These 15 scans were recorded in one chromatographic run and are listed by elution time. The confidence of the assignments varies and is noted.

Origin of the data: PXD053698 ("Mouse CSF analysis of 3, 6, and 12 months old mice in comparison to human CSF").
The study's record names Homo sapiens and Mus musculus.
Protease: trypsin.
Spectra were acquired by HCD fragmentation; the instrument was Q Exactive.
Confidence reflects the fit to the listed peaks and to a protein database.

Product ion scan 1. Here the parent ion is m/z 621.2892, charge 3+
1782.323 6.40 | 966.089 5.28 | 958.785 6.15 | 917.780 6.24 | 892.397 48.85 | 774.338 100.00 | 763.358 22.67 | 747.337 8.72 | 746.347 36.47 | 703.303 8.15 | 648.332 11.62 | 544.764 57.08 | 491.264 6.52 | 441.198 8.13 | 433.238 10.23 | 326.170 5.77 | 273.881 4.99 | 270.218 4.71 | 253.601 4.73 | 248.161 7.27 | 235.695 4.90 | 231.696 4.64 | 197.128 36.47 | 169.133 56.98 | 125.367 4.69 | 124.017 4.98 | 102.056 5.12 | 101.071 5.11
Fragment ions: 774.338 b8 | 544.764 y10^2 | 169.133 internal-PV-28 | 892.397 y8 | 197.128 internal-PV | 746.347 a8 | 763.358 y7 | 648.332 y6 | 433.238 y4 | 703.303 b7 | 441.198 internal-PVED | 248.161 y2 | 326.170 internal-PVE | 102.056 imm. E | 101.071 imm. Q
Top hit: SSREDAGAPVEDSQGQTK
Reliability: 90%

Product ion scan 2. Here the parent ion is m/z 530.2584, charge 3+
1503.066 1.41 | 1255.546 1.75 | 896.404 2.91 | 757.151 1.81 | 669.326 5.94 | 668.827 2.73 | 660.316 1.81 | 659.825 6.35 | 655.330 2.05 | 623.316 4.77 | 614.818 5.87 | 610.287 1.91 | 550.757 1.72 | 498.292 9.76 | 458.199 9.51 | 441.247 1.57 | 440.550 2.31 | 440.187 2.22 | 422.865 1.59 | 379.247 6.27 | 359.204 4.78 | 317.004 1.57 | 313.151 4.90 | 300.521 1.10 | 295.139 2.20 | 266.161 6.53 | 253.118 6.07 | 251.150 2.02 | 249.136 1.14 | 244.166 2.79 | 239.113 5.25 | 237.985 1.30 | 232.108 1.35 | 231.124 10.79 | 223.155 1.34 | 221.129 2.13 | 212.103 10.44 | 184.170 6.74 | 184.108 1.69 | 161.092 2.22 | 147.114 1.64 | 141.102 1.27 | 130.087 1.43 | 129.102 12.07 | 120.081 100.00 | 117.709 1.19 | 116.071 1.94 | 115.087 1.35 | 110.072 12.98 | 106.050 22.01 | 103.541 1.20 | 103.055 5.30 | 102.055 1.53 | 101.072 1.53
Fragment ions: 120.081 imm. F | 106.050 y1 | 110.072 imm. H | 212.103 internal-PN | 266.161 b2 | 659.825 b12-18^2 | 379.247 b3 | 253.118 y2 | 313.151 internal-PNT | 623.316 b5 | 896.404 b8 | 668.827 b12^2 | 295.139 internal-PNT-18 | 251.150 internal-HI | 660.316 b12-17^2 | 184.108 internal-PN-28 | 441.247 internal-KPNT | 102.055 imm. E | 223.155 internal-HI-28 | 249.136 b2-17
Top hit: KHIEDSGEKPNTFS
Reliability: 90%

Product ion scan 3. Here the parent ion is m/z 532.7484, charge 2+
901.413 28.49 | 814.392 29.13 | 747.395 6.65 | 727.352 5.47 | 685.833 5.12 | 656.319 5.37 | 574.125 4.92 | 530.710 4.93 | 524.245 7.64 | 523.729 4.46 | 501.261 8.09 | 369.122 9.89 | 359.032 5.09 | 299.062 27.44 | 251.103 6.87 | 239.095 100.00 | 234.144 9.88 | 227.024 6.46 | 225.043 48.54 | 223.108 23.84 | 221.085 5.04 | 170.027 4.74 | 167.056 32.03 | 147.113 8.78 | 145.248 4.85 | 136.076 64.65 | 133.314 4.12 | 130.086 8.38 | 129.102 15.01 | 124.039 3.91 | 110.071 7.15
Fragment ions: 136.076 imm. Y | 814.392 y8 | 901.413 y9 | 223.108 a2 | 129.102 y1-18 | 234.144 y2 | 147.113 y1 | 130.086 y1-17 | 251.103 b2 | 727.352 y7 | 656.319 y6
Top hit: YSSASEAISK plus a sodium ion in place of a proton (+21.982 Da), site not determined
Reliability: 90%

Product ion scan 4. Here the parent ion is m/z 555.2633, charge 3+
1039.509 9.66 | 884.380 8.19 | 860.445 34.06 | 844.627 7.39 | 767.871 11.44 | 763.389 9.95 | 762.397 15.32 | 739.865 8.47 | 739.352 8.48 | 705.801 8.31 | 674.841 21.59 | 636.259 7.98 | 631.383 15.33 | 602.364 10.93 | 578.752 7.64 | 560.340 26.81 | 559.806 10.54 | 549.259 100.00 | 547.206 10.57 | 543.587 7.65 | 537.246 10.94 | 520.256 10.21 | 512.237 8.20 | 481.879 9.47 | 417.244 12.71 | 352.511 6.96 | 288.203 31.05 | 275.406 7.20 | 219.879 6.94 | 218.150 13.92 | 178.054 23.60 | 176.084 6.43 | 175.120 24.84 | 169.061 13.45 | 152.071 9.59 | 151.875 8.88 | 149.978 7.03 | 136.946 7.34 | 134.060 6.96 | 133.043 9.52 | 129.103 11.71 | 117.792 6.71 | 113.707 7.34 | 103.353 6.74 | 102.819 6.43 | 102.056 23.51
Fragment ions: 549.259 precursor-18^3 | 288.203 y2 | 175.120 y1 | 102.056 a1 | 674.841 y10^2 | 762.397 y5 | 169.061 b2-18 | 417.244 y3 | 767.871 y12^2 | 602.364 y4 | 559.806 y8^2 | 133.043 imm. C(cam) | 739.352 y11^2 | 884.380 b8-18
Top hit: EGEDDRTVC[Carbamidomethyl]K[Carbamidomethyl]EIR
Reliability: 70%

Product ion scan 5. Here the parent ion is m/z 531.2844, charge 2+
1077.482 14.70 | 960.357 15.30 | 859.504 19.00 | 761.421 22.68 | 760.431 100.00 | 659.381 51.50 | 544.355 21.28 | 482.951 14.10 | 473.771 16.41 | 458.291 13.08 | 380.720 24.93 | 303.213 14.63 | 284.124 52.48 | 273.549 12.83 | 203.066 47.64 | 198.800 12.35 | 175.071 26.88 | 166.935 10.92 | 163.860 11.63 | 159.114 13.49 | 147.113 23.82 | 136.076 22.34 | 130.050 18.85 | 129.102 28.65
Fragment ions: 760.431 y6 | 284.124 b3-18 | 659.381 y5 | 203.066 b2 | 129.102 y1-18 | 175.071 a2 | 380.720 y6^2 | 147.113 y1 | 544.355 y4 | 859.504 y7 | 473.771 y8^2 | 303.213 y2
Top hit: DSVTN[Deamidated]QIRK
Reliability: 98%

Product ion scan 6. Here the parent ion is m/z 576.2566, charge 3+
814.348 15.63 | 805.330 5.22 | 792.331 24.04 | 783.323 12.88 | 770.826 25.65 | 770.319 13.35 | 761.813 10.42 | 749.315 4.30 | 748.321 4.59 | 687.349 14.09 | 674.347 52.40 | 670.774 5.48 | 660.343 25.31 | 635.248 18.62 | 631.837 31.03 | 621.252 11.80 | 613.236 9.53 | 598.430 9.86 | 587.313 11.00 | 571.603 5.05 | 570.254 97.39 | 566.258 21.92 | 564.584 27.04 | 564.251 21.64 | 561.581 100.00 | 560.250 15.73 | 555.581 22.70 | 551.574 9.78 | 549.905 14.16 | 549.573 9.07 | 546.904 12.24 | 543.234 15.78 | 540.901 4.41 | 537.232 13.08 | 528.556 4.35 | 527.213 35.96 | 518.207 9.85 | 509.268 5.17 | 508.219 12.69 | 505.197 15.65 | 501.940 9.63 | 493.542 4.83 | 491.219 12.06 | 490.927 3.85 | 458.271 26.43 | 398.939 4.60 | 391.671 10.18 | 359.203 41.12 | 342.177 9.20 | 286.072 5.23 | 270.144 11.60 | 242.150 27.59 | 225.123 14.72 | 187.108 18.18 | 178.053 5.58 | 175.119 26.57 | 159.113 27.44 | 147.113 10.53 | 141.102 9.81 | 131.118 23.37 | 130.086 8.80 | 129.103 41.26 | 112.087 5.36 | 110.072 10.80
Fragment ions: 570.254 precursor-18^3 | 674.347 y6 | 359.203 y3 | 527.213 b10^2 | 159.113 a2 | 175.119 y1 | 458.271 y4 | 770.826 y14^2 | 635.248 b12^2 | 187.108 b2 | 543.234 y15^3 | 814.348 y15^2 | 270.144 b3-18 | 587.313 y5 | 110.072 imm. H | 518.207 b10-18^2 | 342.177 y3-17 | 670.774 y12^2 | 112.087 imm. R-17
Top hit: VSTVTTHSSDSEVPSR, carrying a calcium ion in place of two protons (+37.947 Da) at an undetermined site
Reliability: 90%

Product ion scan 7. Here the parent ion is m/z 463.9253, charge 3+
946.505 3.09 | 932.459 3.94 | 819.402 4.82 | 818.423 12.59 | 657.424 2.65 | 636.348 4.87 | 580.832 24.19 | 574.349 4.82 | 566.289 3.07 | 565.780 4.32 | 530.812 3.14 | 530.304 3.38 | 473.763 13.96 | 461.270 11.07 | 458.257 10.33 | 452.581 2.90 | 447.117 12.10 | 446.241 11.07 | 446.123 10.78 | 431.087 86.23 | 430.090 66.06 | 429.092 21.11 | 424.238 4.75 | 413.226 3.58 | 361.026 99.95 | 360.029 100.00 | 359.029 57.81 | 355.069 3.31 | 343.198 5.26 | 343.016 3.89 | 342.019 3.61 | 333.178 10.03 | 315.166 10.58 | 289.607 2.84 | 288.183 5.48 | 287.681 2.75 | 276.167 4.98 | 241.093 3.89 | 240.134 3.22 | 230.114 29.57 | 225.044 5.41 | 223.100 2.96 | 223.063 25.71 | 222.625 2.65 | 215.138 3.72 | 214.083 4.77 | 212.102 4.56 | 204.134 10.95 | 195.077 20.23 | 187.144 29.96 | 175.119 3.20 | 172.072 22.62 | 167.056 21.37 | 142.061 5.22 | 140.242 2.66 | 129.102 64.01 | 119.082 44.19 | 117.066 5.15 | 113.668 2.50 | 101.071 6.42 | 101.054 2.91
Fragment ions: 129.102 y1-18 | 230.114 b2 | 580.832 y9^2 | 473.763 y7^2 | 818.423 y6 | 461.270 y3 | 315.166 y2-18 | 333.178 y2 | 101.071 imm. Q | 343.198 y5-18^2 | 636.348 y10-17^2 | 574.349 y4 | 212.102 b2-18 | 530.304 y8^2 | 946.505 y7 | 287.681 y4^2 | 222.625 y3-17^2
Top hit: TQTLKDELKE[Carbamidomethyl]K
Reliability: 50%
Competing matches: TQTLKDELKEK[Carbamidomethyl] 25%

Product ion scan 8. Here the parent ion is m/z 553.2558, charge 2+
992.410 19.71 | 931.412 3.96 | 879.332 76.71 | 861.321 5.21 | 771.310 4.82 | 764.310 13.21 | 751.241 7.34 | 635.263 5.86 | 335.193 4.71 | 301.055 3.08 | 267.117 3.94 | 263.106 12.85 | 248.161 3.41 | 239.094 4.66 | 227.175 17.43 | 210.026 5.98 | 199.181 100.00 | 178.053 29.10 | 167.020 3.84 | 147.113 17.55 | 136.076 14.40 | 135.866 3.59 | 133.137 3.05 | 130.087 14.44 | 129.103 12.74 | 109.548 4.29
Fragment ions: 199.181 a2 | 879.332 y7 | 992.410 y8 | 147.113 y1 | 227.175 b2 | 130.087 y1-17 | 136.076 imm. Y | 764.310 y6 | 129.103 y1-18 | 635.263 y5 | 861.321 y7-18 | 771.310 b6 | 335.193 y3 | 248.161 y2
Top hit: LIDEYDSTK and a sodium ion in place of a proton (+21.982 Da), position not fixed by the fragments
Reliability: 90%

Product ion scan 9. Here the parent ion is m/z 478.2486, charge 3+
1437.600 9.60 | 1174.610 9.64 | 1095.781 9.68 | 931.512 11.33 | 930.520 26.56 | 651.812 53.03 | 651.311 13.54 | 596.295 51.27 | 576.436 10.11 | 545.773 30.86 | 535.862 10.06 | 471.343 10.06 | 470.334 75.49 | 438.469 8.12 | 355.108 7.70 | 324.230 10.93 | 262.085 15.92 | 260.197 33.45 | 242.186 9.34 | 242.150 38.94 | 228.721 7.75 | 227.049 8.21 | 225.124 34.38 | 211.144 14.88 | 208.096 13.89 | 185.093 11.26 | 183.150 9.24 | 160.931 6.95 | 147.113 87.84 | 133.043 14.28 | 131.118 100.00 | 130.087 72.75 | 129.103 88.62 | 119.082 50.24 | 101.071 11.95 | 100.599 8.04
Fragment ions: 129.103 y1-18 | 147.113 y1 | 470.334 y4 | 130.087 y1-17 | 651.812 y10-17^2 | 596.295 y9^2 | 242.150 b2 | 225.124 b2-17 | 260.197 y2 | 545.773 y8^2 | 262.085 internal-TC[Carbamidomethyl] | 211.144 internal-PL | 133.043 imm. C(cam) | 101.071 imm. Q | 324.230 internal-PLL | 242.186 y2-18 | 183.150 internal-PL-28
Top hit: LQTC[Carbamidomethyl]C[Carbamidomethyl]DK[Carbamidomethyl]PLLK
Reliability: 55%
Competing matches: LQTC[Carbamidomethyl]C[Carbamidomethyl]D[Carbamidomethyl]KPLLK 20%

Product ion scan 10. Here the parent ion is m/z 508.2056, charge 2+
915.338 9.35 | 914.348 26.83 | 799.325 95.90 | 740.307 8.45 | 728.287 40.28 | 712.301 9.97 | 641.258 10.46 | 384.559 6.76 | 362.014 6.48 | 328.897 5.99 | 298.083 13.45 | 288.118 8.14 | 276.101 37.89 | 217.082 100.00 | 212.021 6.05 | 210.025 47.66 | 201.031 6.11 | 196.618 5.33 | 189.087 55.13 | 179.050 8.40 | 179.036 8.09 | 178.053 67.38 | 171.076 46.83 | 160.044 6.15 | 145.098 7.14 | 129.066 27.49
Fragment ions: 217.082 b2 | 799.325 y7 | 189.087 a2 | 728.287 y6 | 276.101 y2 | 914.348 y8 | 641.258 y5 | 740.307 b7 | 179.050 y1 | 288.118 b3
Top hit: TDASELTPC[Carbamidomethyl] with a sodium ion in place of a proton (+21.982 Da); the site is not settled
Reliability: 90%

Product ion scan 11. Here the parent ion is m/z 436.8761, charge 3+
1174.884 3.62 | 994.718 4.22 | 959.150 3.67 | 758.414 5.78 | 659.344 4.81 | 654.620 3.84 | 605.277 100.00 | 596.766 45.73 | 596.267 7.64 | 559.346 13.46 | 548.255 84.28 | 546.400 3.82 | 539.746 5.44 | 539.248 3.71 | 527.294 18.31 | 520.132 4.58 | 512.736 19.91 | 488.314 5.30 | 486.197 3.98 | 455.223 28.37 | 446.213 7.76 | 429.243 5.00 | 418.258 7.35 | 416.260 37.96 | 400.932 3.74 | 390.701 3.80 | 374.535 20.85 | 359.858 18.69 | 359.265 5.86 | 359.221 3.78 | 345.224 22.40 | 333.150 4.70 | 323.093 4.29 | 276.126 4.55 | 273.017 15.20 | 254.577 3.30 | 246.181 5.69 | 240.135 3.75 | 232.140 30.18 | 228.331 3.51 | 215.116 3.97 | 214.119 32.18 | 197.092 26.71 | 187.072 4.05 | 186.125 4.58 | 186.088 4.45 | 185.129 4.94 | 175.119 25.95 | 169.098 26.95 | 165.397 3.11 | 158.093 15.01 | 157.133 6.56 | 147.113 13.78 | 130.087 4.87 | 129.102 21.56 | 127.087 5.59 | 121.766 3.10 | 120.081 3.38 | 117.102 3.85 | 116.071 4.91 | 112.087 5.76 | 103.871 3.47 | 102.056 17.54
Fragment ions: 605.277 y12^2 | 548.255 y11^2 | 596.766 y12-17^2 | 416.260 y4 | 214.119 b2 | 232.140 y2 | 455.223 y9^2 | 197.092 b2-17 | 175.119 y1 | 345.224 y3 | 512.736 y10^2 | 527.294 y5-18 | 102.056 imm. E | 158.093 y1-17 | 446.213 y9-18^2 | 596.267 y12-18^2 | 157.133 internal-AL-28 | 758.414 y8 | 112.087 imm. R-17 | 539.746 y11-17^2 | 185.129 internal-AL | 659.344 y7 | 186.125 a2 | 186.088 internal-NA | 187.072 internal-AD | 215.116 y2-17 | 539.248 y11-18^2
Top hit: VNADEVGGEALGR plus a sodium ion in place of a proton (+21.982 Da), site not determined
Reliability: 90%

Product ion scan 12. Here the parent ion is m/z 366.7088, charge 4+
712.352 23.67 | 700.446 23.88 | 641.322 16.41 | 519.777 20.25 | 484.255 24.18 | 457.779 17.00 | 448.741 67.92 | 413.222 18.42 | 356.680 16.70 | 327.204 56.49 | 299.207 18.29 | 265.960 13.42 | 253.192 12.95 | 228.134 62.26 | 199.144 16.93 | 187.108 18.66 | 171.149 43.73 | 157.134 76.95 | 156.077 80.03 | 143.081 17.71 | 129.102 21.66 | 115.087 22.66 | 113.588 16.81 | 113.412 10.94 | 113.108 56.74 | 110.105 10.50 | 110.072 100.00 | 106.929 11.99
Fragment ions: 110.072 imm. H | 156.077 y1 | 448.741 y7^2 | 228.134 internal-VAG | 327.204 b4 | 171.149 a2 | 484.255 y8^2 | 712.352 y5 | 115.087 internal-AA-28 | 519.777 y9^2 | 413.222 y6^2 | 299.207 a4 | 143.081 internal-AA | 199.144 b2 | 356.680 y5^2 | 641.322 y4
Top hit: VVAGVAAALAH[Carbamidomethyl]KYH
Reliability: 35%
Competing matches: VVAGVAAALAHK[Carbamidomethyl]YH 35%

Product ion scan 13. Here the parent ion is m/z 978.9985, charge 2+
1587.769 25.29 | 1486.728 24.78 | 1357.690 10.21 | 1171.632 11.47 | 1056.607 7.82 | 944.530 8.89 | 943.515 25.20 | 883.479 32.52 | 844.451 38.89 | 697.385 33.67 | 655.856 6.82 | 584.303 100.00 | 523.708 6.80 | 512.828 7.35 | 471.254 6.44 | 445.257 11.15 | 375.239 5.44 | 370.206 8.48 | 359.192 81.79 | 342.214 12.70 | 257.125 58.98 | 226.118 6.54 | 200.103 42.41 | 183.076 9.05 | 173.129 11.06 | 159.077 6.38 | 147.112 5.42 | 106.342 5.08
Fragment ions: 584.303 y5 | 359.192 y3 | 257.125 b3 | 200.103 b2 | 844.451 y7 | 697.385 y6 | 1587.769 y13 | 943.515 y8 | 1486.728 y12 | 342.214 a4 | 1171.632 y10 | 1357.690 y11 | 183.076 b2-17 | 370.206 b4 | 1056.607 y9 | 226.118 internal-PQ | 471.254 b5 | 147.112 y1
Top hit: AQGLTEE[Carbamidomethyl]DIVFLPQPDK
Reliability: 65%
Competing matches: AQGLTE[Carbamidomethyl]EDIVFLPQPDK 5%

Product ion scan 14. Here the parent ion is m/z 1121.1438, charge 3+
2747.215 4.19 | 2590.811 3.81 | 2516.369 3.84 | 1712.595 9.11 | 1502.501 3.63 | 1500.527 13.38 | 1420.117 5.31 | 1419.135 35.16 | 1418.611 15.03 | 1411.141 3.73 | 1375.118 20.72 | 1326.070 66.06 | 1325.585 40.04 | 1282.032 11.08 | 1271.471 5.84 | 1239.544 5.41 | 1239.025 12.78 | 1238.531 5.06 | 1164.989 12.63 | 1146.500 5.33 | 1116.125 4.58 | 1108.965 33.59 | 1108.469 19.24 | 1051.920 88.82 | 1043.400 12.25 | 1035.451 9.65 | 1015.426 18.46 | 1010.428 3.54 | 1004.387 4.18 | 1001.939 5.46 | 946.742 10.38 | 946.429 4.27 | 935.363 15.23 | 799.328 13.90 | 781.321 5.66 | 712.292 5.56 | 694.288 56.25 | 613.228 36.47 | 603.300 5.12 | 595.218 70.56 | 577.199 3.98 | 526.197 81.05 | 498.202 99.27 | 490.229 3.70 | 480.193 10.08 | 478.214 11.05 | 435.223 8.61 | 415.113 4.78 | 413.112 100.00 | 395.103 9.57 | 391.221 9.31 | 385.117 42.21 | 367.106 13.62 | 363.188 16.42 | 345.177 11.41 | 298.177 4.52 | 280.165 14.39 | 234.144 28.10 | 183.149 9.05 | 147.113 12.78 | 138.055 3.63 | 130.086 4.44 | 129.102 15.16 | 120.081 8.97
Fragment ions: 413.112 b4 | 498.202 a5 | 1051.920 y18^2 | 526.197 b5 | 595.218 b6-18 | 1326.070 b24-17^2 | 694.288 y6 | 385.117 a4 | 1325.585 y23^2 | 613.228 b6 | 1108.965 y19^2 M+1 | 234.144 y2 | 1375.118 y24^2 | 1108.469 y19^2 | 1015.426 b10-18 | 363.188 y3 | 129.102 y1-18 | 1418.611 y25^2 | 280.165 internal-PLS-18 | 799.328 b8 | 1500.527 y13 | 147.113 y1 | 1239.025 y21^2 M+1 | 1164.989 y20^2 | 1043.400 y18-17^2 | 345.177 y3-18 | 1282.032 y22^2 | 478.214 y4 | 395.103 b4-18 | 391.221 internal-PHR | 1712.595 y15 | 120.081 imm. F | 435.223 internal-SSFI | 1271.471 y11 | 781.321 y7 | 712.292 b7 | 1146.500 b11 | 603.300 internal-PHRPD | 1238.531 y21^2 | 298.177 internal-PLS | 130.086 y1-17
Top hit: C[Pyro-carbamidomethyl]DGPLSVSSFILPHRPDNDESC[Carbamidomethyl]NSSEDESK
Reliability: 70%

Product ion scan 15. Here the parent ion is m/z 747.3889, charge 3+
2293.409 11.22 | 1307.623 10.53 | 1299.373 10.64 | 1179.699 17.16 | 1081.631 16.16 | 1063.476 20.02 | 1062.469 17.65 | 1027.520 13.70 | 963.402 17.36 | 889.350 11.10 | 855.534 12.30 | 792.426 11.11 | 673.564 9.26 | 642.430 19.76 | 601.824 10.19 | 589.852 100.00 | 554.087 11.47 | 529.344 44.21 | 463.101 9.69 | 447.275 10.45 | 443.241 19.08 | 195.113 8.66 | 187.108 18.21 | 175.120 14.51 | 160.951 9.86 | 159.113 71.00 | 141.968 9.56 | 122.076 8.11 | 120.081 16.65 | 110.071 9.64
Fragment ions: 589.852 y11^2 | 159.113 a2 | 529.344 y5 | 1063.476 b10 M+1 | 642.430 y6 | 187.108 b2 | 1062.469 b10 | 963.402 b9 | 1081.631 y10 | 175.120 y1 | 1027.520 y19^2 | 855.534 y8 | 195.113 internal-PP
Top hit: SVDQDLGPEVPPENVLGALLR with a sodium ion in place of a proton (+21.982 Da); the site is not settled
Reliability: 40%